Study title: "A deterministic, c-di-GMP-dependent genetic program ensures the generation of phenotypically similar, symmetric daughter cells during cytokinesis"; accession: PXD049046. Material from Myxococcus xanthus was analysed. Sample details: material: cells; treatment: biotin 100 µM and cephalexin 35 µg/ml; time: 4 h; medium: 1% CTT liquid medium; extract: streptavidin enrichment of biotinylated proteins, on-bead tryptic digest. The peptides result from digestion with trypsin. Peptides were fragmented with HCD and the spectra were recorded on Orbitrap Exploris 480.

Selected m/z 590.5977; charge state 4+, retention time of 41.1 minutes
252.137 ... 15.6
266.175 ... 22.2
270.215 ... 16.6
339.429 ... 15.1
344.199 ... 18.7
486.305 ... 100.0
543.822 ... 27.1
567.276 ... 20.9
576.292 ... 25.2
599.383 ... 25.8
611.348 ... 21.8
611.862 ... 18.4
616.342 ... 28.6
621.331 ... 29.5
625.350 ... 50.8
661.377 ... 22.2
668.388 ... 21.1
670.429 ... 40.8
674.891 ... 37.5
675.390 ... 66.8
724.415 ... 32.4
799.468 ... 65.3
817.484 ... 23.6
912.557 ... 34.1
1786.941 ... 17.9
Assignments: y4 (486.305), y7 (799.468), b11^2+ (625.350), y6 (670.429), b12^2+ (674.891), y8 (912.557), b13^2+ (724.415), b11-H2O^2+ (616.342), b10^2+ (543.822), y5 (599.383), b7 (817.484)
Candidate: KLPEHLVPATYVVLEALPLTR (confidence 90%)
Formula: C111H183N27O29
Bonds covered: 9 of 20
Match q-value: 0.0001
Protein match: Amino acid adenylation domain-containing protein (HNV28_07835, A0A7Y4IFP2)
Species: Myxococcus xanthus
Precursor neutral mass: 2358.362 Da